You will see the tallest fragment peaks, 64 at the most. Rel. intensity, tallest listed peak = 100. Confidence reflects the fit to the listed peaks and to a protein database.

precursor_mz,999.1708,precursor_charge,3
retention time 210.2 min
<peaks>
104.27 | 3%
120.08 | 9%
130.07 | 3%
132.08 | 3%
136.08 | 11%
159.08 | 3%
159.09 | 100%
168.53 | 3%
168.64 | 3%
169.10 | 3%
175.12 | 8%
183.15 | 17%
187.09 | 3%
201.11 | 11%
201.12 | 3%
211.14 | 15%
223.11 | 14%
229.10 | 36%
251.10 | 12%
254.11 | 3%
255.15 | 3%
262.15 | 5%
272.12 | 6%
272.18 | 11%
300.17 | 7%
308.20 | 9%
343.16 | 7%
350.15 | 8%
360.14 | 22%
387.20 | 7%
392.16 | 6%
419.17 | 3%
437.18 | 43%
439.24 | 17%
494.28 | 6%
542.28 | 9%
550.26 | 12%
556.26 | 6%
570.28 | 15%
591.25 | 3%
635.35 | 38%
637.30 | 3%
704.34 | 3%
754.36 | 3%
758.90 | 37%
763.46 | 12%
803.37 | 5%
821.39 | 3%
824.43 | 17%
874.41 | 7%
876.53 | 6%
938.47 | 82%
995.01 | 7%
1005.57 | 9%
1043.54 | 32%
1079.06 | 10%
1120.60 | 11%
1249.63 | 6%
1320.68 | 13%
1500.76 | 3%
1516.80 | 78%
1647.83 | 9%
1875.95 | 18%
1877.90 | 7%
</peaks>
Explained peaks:
136.08	Y immonium
159.09	W immonium
169.10	internal AP
175.12	y1
183.15	internal PL-CO
201.11	internal PM-CO
201.12	internal LS
211.14	internal PL
223.11	a2
229.10	internal PM
251.10	b2
262.15	y2
272.18	internal WL-CO
300.17	internal WL
308.20	internal PLP
350.15	internal YW
360.14	internal PMM
387.20	internal WLS
419.17	b3-H2O
437.18	b3
439.24	internal PLPM
494.28	y8-H2O++
550.26	b4
556.26	internal PMMPV
570.28	internal PLPMM
635.35	y5
637.30	b5
758.90	y13++
763.46	y6
821.39	b7-H2O
824.43	y14++
876.53	y7
938.47	y16++
995.01	y17++
1005.57	y8
1043.54	y18++
1079.06	y19++
1120.60	y9
1249.63	y10
1320.68	y11
1516.80	y13
1647.83	y14
1875.95	y16
Peptide call: SYWLSTTAPLPMMPVAEDEIKPYISR
Est. probability: 99%
PTMs: none | Formula: C137H211N31O40S2 | Intensity explained: 89% | Bond coverage: 19 of 25 | Taxon: Homo sapiens | Neutral mass: 2994.491 Da | Order not shown by the fragments: S1-Y2, P11-M12, P14-V15, P22-I24

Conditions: Sample origin: Homo sapiens. Experimental condition: material: tumor tissue; clinical group: adamantinomatous craniopharyngioma. Protease for the digest: trypsin. These are HCD spectra acquired on Q Exactive Plus.